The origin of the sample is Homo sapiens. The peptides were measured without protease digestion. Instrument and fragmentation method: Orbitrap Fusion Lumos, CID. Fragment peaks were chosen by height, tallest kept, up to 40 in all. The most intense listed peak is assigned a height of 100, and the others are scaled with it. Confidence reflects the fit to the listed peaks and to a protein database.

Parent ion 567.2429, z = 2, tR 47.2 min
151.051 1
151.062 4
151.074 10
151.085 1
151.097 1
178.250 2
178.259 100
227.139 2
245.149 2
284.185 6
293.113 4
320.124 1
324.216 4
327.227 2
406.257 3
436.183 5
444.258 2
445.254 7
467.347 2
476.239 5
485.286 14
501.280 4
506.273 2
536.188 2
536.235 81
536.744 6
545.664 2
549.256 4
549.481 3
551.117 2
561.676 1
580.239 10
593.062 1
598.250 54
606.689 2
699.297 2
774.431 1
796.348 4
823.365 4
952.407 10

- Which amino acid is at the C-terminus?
  Tyrosine (Y).

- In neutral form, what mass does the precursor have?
  The value is 1132.471 Da, the product of (m/z − 1.00728) and 2.

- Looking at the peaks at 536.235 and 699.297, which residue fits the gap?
  The spacing of 163.062 matches tyrosine (Y), whose residue mass is 163.063.

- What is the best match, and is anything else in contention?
  YSSPYPQEY (0.99)

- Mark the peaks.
  y2-H2O at 293.113 | b3-H2O at 320.124 | y4 at 536.235 | b5-H2O at 580.239 | b5 at 598.250 | y5 at 699.297 | y6 at 796.348 | b7 at 823.365 | b8 at 952.407

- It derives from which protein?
  Histone acetyltransferase KAT6A (KAT6A, Q92794), residues 523 to 531; it is shared, with other genes numbering 1.

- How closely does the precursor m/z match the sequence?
  Taking 567.2429 as the calculated m/z, the error equals -0.1 ppm.